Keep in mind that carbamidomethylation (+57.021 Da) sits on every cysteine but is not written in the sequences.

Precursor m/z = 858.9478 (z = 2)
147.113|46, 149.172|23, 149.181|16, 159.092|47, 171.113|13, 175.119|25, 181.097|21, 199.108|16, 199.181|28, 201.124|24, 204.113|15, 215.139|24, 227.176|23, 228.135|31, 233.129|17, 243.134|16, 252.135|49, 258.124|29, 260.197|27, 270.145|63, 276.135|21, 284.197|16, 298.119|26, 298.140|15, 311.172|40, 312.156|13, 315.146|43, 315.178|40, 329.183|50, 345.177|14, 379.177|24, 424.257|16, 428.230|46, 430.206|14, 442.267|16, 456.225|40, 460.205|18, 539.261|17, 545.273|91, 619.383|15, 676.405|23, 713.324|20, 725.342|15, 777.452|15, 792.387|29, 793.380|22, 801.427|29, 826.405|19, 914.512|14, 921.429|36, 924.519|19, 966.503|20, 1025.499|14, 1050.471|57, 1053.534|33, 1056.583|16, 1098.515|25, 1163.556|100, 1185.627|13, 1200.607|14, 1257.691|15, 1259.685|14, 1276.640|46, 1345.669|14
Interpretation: KTDN(+0.98)GYIFTGPYVIK
Confidence: 90%
Mods: deamidation on N4 | Chemical formula: C81H121N17O24 | Precursor error: +2.3 ppm | Share of listed intensity explained: 14% | Cleavages seen: 8 of 14 | Protein's organism: Fusobacterium nucleatum | Neutral mass: 1715.881 Da | Residues whose order the peaks leave open: K1-D3, G5-I7, P11-V13
Marked peaks:
147.113	y1
260.197	y2
345.177	b3
460.205	b4
619.383	y5
676.405	y6
777.452	y7
793.380	b7
924.519	y8
1098.515	b10
1257.691	y11

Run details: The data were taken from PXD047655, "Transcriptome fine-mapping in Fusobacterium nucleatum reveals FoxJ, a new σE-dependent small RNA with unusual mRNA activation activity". Sample from Fusobacterium nucleatum subsp. nucleatum ATCC 23726. Conditions of this sample: strain: ATCC 23726; material: cells; genome: NZ_CP028109.1. The digesting enzyme was trypsin. Instrument = Orbitrap Fusion; fragmentation = HCD.